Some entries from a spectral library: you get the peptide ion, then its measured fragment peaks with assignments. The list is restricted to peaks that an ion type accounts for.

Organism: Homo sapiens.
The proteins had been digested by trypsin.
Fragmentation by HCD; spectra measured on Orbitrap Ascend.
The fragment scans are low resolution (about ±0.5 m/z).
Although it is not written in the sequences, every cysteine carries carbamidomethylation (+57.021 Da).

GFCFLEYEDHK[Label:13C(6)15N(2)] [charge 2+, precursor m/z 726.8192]
BEGIN PEAKS
[155.1, 11] [y1]
[177.1, 62] [a2]
[274.1, 60] [y2-H2O]
[292.2, 78] [y2]
[337.1, 13] [a3]
[365.1, 50] [b3]
[407.2, 21] [y3]
[536.3, 29] [y4]
[607.2, 13] [b5-H2O]
[624.8, 29] [y9++]
[681.3, 17] [y5-H2O]
[699.4, 52] [y5]
[700.3, 20] [y5 M+1]
[736.3, 11] [b6-H2O]
[828.3, 72] [y6]
[923.5, 25] [y7-H2O]
[941.5, 100] [y7]
[1070.5, 11] [y8-H2O]
[1088.6, 93] [y8]
[1248.5, 45] [y9]
END PEAKS
ID confidence: 0.99